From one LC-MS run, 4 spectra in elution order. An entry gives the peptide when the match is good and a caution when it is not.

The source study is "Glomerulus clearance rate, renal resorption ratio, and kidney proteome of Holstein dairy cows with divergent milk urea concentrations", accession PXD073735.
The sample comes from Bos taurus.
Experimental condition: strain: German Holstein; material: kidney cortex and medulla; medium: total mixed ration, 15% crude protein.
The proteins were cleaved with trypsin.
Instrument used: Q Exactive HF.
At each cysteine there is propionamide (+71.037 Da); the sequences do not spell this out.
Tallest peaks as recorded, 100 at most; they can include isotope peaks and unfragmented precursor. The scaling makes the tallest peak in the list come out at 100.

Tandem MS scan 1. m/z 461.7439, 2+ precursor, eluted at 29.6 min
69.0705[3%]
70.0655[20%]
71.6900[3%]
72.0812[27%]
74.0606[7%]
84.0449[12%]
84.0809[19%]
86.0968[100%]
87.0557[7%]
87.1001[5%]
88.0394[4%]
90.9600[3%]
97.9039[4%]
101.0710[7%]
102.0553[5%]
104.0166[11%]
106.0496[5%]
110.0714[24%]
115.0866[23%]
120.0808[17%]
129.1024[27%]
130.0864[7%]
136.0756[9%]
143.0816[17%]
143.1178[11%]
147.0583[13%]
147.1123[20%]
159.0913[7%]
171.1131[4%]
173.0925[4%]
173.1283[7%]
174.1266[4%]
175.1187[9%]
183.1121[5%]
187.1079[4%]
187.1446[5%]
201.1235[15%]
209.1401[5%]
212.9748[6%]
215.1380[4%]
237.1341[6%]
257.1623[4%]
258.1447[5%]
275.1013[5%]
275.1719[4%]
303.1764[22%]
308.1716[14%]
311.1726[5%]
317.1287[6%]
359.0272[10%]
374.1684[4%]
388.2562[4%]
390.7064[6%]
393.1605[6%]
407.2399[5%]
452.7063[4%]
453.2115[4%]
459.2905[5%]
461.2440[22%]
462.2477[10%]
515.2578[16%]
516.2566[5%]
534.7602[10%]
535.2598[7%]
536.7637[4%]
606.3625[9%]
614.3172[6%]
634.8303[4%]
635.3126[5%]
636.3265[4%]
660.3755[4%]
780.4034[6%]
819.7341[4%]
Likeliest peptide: AACFAIQK
Probability: 0.99
Peak labels:
mz,ion
147.1123,y1
275.1719,y2
388.2562,y3
459.2905,y4
606.3625,y5
780.4034,y6
390.7064,y6^2
143.0816,b2
317.1287,b3
129.1024,y1-H2O
130.0864,y1-NH3
257.1623,y2-H2O
258.1447,y2-NH3
115.0866,a2
393.1605,int(ACF)
84.0449,immonium Q-NH3
84.0809,immonium K-NH3
86.0968,immonium L/I
101.0710,immonium Q
120.0808,immonium F
87.1001,immonium L/I M+1

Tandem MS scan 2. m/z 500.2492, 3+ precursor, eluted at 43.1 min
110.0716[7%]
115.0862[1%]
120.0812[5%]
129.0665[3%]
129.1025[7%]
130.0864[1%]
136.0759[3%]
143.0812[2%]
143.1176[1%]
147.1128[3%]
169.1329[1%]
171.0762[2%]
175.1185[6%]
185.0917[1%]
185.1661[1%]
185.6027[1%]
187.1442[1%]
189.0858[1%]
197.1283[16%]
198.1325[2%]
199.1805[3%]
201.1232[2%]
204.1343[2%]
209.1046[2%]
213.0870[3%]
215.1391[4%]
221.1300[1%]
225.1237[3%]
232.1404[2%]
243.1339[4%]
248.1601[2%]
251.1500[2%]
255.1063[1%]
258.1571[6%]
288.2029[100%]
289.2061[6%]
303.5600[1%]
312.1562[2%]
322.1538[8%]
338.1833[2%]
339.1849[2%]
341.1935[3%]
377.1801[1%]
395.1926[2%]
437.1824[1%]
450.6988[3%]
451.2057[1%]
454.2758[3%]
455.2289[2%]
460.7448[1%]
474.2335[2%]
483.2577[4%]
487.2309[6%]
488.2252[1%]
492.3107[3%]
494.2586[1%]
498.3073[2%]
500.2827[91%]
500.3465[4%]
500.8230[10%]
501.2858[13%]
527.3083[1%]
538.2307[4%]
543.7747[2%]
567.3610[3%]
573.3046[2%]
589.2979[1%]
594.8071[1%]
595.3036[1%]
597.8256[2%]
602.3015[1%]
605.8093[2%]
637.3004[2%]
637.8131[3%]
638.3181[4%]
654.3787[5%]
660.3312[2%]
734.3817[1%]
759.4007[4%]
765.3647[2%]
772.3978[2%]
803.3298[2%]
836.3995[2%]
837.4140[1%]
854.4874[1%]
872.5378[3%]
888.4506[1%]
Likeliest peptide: (pyro)-QISTLHAQVTDM(ox)R
Probability: 0.99
Peak labels:
mz,ion
175.1185,y1
322.1538,y2
437.1824,y3
538.2307,y4
637.3004,y5
765.3647,y6
836.3995,y7
487.2309,y8^2
543.7747,y9^2
637.8131,y11^2
225.1237,b2
312.1562,b3
734.3817,b7
589.2979,b11^2
258.1571,y2-CH4SO
474.2335,y4-CH4SO
573.3046,y5-CH4SO
772.3978,y7-CH4SO
455.2289,y8-CH4SO^2
395.1926,b4-H2O
197.1283,a2
110.0716,immonium H
198.1325,a2 M+1
638.3181,y11^2 M+1

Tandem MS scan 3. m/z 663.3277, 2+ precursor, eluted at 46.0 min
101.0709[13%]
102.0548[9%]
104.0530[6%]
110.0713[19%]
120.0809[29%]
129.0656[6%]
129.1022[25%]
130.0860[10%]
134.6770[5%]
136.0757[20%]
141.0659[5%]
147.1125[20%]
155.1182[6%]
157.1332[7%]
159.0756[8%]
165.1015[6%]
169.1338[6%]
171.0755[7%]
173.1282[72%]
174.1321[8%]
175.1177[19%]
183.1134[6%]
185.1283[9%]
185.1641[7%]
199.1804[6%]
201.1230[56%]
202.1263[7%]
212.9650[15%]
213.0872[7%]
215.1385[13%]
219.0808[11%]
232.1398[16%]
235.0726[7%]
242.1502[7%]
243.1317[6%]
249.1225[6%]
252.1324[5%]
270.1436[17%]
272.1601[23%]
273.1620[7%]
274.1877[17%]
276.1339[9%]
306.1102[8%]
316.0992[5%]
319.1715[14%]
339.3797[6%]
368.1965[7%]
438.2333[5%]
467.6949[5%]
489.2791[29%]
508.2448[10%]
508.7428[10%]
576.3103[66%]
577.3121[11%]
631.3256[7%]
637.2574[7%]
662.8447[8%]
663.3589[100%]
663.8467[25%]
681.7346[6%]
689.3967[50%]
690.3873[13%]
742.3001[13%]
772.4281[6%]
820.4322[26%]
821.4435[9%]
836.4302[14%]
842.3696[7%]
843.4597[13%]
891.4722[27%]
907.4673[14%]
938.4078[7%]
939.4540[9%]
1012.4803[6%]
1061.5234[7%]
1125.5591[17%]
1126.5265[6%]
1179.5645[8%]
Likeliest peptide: LSSM(ox)AMISGLSGR
Probability: 0.80
Runners-up: LSSMAM(ox)ISGLSGR - 0.05
Too few site-determining ions to place the modification firmly.
Peak labels (best match):
mz,ion
175.1177,y1
232.1398,y2
319.1715,y3
489.2791,y5
576.3103,y6
689.3967,y7
820.4322,y8
891.4722,y9
201.1230,b2
637.2574,b6
183.1134,b2-H2O
270.1436,b3-H2O
173.1282,a2
219.0808,int(M(ox)A)
235.0726,int(SM(ox))
306.1102,int(SM(ox)A)
104.0530,immonium M
174.1321,a2 M+1
202.1263,b2 M+1
577.3121,y6 M+1

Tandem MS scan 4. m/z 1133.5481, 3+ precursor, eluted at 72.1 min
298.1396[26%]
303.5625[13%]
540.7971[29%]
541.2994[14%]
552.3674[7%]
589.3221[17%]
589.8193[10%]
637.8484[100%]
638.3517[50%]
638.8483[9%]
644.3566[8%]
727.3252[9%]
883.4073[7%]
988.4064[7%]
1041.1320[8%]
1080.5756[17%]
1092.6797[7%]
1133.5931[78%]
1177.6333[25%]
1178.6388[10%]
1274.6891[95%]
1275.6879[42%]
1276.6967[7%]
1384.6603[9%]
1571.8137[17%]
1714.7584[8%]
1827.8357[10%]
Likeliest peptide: SAENPEVTAQQEVDTDLPEAPPPPLEPAVMAR
Probability: 0.60
Peak labels:
mz,ion
644.3566,y6
1080.5756,y10
540.7971,y10^2
1177.6333,y11
589.3221,y11^2
1274.6891,y12
637.8484,y12^2
1571.8137,y15
727.3252,b7
1714.7584,b16
1827.8357,b17
298.1396,int(PEA)
541.2994,y10^2 M+1
589.8193,y11^2 M+1
638.3517,y12^2 M+1
638.8483,y12^2 M+2
1178.6388,y11 M+1
1275.6879,y12 M+1
1276.6967,y12 M+2